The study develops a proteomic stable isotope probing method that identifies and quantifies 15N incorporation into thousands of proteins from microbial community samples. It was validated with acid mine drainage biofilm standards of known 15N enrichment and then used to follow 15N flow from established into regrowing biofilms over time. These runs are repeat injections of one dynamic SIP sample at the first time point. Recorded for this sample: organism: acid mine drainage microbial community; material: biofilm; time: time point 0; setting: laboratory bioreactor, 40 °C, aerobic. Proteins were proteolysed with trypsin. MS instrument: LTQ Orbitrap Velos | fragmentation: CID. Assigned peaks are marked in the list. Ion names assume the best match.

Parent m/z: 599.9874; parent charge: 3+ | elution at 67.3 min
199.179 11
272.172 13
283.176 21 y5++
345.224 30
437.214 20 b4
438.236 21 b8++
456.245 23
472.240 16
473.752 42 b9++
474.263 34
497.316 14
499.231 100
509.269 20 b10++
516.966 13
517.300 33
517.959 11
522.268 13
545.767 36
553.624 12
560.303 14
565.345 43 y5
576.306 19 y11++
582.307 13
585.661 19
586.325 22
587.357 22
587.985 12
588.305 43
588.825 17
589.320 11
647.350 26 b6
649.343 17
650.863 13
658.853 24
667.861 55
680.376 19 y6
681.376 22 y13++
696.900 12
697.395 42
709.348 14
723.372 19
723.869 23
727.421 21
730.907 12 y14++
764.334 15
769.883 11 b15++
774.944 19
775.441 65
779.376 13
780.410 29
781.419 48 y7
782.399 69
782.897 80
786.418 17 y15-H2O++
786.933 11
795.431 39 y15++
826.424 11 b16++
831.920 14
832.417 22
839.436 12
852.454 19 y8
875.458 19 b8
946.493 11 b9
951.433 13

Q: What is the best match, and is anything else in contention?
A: AHQ[Deamidated]VPILDAATN[Deamidated]PAHLK
Confidence: secure